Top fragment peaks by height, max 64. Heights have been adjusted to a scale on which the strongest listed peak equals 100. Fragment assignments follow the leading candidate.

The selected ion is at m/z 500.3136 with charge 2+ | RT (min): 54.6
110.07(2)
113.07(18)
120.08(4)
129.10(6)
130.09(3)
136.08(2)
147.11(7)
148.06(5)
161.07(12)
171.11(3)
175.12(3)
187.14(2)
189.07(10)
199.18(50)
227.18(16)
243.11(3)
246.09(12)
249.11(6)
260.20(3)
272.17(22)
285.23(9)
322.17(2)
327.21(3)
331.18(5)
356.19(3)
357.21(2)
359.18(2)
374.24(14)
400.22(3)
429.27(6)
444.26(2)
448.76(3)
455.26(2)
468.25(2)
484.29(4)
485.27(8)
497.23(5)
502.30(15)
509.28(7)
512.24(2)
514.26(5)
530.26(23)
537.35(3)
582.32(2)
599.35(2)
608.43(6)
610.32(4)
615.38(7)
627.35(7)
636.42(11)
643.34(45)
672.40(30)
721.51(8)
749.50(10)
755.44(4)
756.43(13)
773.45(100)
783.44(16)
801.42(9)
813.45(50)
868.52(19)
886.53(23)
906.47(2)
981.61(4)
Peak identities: y1 +K 147.11, y2 +L 260.20, y3 +N 374.24, y4 +Q 502.30, y5 +I 615.38, y6 +G 672.40, y7 +T 773.45, y8 +L 886.53, b2 +IL 227.18, y1-H2O 129.10, y1-NH3 130.09, y3-NH3 357.21, y4-H2O 484.29, y4-NH3 485.27, y7-H2O 755.44, y7-NH3 756.43, y8-H2O 868.52, a2 199.18, int. GI 171.11, int. QN 243.11, int. IQN 356.19, int. TGIQ 400.22
Rank 1: ILTGIQNLK - 0.99
Theoretical neutral mass: 998.6124 Da
Share of listed intensity explained: 49%
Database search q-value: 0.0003
Neutral mass: 998.613 Da
Looks chimeric with: GMGLLEEPR/2 at m/z 501.26, with y1 175.12, b2 189.07, b3 246.09, y2 272.17, b4 359.18, y4 530.26, y5 643.34, y7 813.45

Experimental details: Proteolysis was carried out with trypsin. Note that the instrument was Orbitrap Exploris 480.